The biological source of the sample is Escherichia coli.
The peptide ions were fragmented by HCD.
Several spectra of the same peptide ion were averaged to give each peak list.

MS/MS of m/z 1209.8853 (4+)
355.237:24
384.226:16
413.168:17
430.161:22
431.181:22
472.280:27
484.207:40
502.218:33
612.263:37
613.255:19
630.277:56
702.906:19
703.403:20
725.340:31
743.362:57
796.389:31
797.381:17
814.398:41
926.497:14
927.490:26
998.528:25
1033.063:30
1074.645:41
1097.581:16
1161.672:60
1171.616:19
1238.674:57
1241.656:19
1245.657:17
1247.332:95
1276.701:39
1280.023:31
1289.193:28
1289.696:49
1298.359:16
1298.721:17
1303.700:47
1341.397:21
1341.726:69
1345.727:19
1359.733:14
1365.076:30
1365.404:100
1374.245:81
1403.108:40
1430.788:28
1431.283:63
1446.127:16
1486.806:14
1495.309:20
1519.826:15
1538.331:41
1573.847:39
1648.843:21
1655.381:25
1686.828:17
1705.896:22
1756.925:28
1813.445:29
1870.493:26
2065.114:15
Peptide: SLDDAQIALAVIN(+0.98)TTYASQIGLTPAKDGIFVEDKDSPYVNLIVTR - confident
Elemental formula: C216H347N53O72
Intensity explained: 76%
Bonds covered: 24 of 44
Annotation:
| m/z | ion |
|---|---|
| 355.237 | ALAV internal |
| 384.226 | AQIA internal |
| 413.168 | b4-18 |
| 430.161 | DDAQ internal |
| 431.181 | b4 |
| 484.207 | b5-18 |
| 502.218 | b5 |
| 612.263 | b6-18 |
| 613.255 | b6-17 |
| 630.277 | b6 |
| 702.906 | y12^2 |
| 703.403 | y12^2 13C |
| 725.340 | b7-18 |
| 743.362 | b7 |
| 796.389 | b8-18 |
| 797.381 | b8-17 |
| 814.398 | b8 |
| 927.490 | b9 |
| 998.528 | b10 |
| 1033.063 | y18^2 |
| 1074.645 | y9 |
| 1097.581 | b11 |
| 1161.672 | y10 |
| 1238.674 | y22^2 |
| 1247.332 | y34^3 |
| 1276.701 | y11 |
| 1289.193 | y23^2 |
| 1289.696 | y23^2 13C |
| 1345.727 | y24^2 |
| 1365.404 | y38^3 |
| 1374.245 | y25^2 |
| 1403.108 | y39^3 |
| 1430.788 | y26^2 |
| 1431.283 | y26^2 13C |
| 1519.826 | y13 |
| 1538.331 | y28^2 |
| 1573.847 | y29^2 |
| 1648.843 | y14 |
| 1655.381 | y30^2 |
| 1705.896 | y31^2 |
| 1870.493 | y34^2 |
| 2065.114 | y18 |